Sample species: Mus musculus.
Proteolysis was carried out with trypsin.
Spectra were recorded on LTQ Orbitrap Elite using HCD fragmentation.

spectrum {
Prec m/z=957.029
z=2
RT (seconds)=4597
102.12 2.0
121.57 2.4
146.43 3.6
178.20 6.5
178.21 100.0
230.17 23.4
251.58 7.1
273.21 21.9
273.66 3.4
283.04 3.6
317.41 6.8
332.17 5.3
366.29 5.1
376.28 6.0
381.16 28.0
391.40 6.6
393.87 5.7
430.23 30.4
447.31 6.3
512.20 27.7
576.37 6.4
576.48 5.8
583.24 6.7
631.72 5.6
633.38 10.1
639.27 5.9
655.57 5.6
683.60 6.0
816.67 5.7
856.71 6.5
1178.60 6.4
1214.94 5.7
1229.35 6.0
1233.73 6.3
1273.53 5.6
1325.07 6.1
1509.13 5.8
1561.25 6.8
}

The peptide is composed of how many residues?
14 residues.

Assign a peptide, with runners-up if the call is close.
(tmt)-C(triox)MALSTAILVGEAK(tmt)
Confidence: 90%

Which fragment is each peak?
[(230.17, "cleaved tag"), (376.28, "y1"), (381.16, "b1"), (447.31, "y2"), (512.20, "b2"), (576.37, "y3"), (583.24, "b3"), (633.38, "y4")]

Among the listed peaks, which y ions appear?
y1, y2, y3 and y4.